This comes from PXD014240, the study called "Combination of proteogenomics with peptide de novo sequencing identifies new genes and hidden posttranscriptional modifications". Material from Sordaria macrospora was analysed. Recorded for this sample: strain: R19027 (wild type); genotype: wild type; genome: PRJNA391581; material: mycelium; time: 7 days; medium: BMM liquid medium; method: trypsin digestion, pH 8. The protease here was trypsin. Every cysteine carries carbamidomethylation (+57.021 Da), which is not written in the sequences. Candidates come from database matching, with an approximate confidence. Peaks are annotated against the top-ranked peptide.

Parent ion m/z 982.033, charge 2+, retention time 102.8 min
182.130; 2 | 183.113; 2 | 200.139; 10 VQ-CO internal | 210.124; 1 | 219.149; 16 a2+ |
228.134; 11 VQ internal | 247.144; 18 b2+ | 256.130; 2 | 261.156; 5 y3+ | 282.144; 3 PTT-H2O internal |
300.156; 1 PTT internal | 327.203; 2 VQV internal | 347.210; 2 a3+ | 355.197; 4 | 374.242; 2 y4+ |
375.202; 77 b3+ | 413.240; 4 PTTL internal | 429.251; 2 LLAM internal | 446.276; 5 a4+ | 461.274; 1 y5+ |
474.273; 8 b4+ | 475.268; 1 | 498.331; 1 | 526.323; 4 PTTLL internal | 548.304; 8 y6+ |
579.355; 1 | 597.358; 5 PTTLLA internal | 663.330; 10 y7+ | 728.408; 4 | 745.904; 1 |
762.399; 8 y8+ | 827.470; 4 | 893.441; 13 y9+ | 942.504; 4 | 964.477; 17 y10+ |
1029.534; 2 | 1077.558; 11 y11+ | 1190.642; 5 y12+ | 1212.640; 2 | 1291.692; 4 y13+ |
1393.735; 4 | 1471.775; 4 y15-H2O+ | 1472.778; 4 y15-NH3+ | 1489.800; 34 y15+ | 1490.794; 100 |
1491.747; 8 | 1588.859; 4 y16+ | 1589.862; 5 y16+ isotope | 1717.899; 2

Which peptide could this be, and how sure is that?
{"FVQVPTTLLAMVDSSIGGK": "firm, 99%"}

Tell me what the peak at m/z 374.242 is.
That's y4+ at m/z 374.242, in other words the last 4 residues (IGGK), charge 1+.

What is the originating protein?
Pentafunctional AROM polypeptide (SMACR_02366, A0A8S8ZL03), residues 133 to 151.

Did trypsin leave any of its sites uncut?
Zero.

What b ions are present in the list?
b2, b3 and b4.